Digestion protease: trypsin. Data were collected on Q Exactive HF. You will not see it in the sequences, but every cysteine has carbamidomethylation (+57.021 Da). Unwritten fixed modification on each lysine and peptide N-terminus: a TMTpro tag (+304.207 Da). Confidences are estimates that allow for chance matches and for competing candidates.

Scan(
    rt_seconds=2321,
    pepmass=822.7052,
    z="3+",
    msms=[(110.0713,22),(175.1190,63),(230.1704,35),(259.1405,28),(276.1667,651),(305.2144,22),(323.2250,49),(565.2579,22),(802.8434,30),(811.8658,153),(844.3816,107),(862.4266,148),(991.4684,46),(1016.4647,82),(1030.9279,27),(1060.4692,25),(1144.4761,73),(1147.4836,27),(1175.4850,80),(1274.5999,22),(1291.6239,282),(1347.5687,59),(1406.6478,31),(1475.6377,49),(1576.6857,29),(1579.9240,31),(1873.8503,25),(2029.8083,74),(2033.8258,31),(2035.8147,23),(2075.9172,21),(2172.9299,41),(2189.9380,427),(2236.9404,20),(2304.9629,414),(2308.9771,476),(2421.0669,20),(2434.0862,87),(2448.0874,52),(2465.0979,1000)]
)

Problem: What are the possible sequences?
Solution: TCYDSEDSGREPSISSDTR, 99%

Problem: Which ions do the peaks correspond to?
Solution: y1 at 175.1190, y2-NH3 at 259.1405, y2 at 276.1667, whole tag at 305.2144, y5 at 565.2579, b11++ at 802.8434, y15++ at 811.8658, b4 at 844.3816, y8 at 862.4266, y9 at 991.4684, y18++ at 1030.9279, a7 at 1147.4836, b7 at 1175.4850, y12-NH3 at 1274.5999, y12 at 1291.6239, y13 at 1406.6478, b10 at 1475.6377, b16 at 2075.9172, b17-H2O at 2172.9299